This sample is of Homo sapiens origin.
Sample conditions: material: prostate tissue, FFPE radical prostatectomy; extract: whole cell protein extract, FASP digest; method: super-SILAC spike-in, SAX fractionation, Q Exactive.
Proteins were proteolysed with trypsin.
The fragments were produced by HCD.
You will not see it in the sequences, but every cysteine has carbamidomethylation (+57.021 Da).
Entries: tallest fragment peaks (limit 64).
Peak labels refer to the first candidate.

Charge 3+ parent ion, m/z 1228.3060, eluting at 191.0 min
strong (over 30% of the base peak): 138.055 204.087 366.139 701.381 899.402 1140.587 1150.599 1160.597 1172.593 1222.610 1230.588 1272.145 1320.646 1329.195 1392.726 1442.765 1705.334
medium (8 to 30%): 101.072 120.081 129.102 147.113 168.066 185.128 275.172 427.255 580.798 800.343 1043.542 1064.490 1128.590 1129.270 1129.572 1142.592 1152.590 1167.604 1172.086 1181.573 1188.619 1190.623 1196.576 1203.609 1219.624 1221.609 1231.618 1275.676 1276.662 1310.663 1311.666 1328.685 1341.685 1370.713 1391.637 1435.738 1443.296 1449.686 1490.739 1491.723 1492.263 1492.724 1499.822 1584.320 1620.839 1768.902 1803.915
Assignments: 147.11 -> y1 | 275.17 -> y2 | 701.38 -> y6 | 1620.84 -> y14 | 1128.59 -> y19^2 | 1172.09 -> y20^2 | 1272.15 -> y22^2 | 1328.69 -> y23^2 | 1392.73 -> y24^2 | 800.34 -> b7 | 899.40 -> b8 | 1140.59 -> b10 | 1370.71 -> b24^2 | 1768.90 -> b31^2 | 129.10 -> y1-H2O | 1219.62 -> y21-H2O^2 | 1222.61 -> parent-NH3^3 | 101.07 -> imm Q | 120.08 -> imm F | 1172.59 -> y20^2 M+1 | 1329.20 -> y23^2 M+1
Suggested sequence: NADQEELVKISLSPEYVFSVSTFRELPSLEQK (confidence 90%)
Elemental formula: C165H260N40O55; Monoisotopic mass: 3681.8778 Da; From protein: Collagen alpha-3(VI) chain (COL6A3, P12111); Location: 1372-1403; Protein's organism: Homo sapiens; Precursor neutral mass: 3681.896 Da